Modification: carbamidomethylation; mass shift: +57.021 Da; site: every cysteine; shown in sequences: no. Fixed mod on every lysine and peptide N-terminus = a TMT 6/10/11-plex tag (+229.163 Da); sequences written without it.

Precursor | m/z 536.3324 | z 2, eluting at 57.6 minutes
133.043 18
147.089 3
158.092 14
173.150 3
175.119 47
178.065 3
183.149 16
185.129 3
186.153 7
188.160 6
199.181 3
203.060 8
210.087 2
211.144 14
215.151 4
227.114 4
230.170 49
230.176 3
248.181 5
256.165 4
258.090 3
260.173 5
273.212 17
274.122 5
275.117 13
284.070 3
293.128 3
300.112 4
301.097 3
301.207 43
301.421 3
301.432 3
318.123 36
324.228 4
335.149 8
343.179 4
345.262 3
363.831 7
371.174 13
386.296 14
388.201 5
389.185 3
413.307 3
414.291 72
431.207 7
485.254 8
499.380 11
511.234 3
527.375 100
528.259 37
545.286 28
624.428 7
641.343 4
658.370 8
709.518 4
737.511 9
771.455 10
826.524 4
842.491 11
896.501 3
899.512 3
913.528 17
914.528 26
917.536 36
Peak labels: 175.12 (y1), 335.15 (y2), 545.29 (y4), 658.37 (y5), 771.46 (y6), 301.21 (b1), 414.29 (b2), 527.38 (b3), 624.43 (b4), 737.51 (b5), 158.09 (y1-17), 318.12 (y2-17), 431.21 (y3-17), 528.26 (y4-17), 641.34 (y5-17), 273.21 (a1), 386.30 (a2), 499.38 (a3), 709.52 (a5), 183.15 (LP-28 internal), 211.14 (LP internal), 274.12 (LC internal), 324.23 (LLP internal), 371.17 (PLC internal), 133.04 (imm(C(cam))), 230.17 (cleaved tag)
Peptide: ALLPLCR (99%)
Formula: C45[13C]4H87N12[15N]O11S | Error: +2.7 ppm | Intensity explained: 72% | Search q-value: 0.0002 | Protein match: Dual specificity protein phosphatase 15 (Dusp15, Q8R4V2) | Protein positions: 167-173 | Protein's organism: Mus musculus | Order not fixed by the main ion series: none

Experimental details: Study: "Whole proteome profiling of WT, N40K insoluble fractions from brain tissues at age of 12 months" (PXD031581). Origin (species): Mus musculus. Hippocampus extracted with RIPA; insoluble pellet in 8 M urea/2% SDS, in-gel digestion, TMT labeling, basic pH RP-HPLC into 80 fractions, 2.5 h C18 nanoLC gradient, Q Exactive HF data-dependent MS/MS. Sample details: run type: fraction series; material: hippocampus; time: 12 months of age; extract: RIPA-insoluble fraction (8 M urea, 2% SDS); tmt mix: wild type and N40K transgenic; fraction: 30. Digestion: trypsin. Fragmentation: HCD; instrument: Q Exactive HF.